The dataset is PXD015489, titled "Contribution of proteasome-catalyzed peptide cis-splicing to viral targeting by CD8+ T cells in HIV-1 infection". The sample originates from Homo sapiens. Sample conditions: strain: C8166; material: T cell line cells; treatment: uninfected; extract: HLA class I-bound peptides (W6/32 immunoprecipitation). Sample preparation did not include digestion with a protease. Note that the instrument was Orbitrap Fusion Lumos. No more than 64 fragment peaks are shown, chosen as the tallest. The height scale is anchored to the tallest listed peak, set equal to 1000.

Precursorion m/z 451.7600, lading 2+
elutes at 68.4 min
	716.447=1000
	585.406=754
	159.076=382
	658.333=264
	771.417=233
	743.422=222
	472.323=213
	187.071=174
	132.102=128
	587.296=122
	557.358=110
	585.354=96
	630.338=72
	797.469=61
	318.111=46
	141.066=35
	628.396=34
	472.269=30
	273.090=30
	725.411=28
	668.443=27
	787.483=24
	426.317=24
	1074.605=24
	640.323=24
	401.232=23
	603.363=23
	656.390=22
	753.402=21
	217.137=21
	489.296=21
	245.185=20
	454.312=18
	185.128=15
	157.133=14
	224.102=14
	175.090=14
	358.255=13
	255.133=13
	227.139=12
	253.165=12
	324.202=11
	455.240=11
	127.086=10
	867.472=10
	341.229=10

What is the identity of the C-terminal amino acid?
That is leucine or isoleucine (L/I).

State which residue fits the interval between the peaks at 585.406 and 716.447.
With a residue mass of 131.040, methionine (M) matches the gap of 131.041.

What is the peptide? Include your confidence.
DAMLRALL
Chance of being right: 99%
Other possibilities: n/a

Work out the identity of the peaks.
y1 (132.102), internal-AL-CO (157.133), a2 (159.076), internal-AL (185.128), b2 (187.071), y2 (245.185), b3 (318.111), internal-LRA (341.229), internal-MLR (401.232), y4-H2O (454.312), internal-AMLR (472.269), y4 (472.323), y5 (585.406), b5 (587.296), a6 (630.338), b6-H2O (640.323), b6 (658.333), y6 (716.447), a7 (743.422), b7-H2O (753.402), b7 (771.417), y7 (787.483)

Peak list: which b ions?
b2, b3, b5, b6 and b7.

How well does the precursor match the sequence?
A theoretical m/z of 451.7600 puts the error at -0.1 ppm.

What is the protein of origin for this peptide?
Troponin I, slow skeletal muscle (TNNI1, P19237), residues 121 to 128.

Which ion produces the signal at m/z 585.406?
The signal at m/z 585.406 corresponds to y5, namely the last 5 residues (LRALL), charge 1+.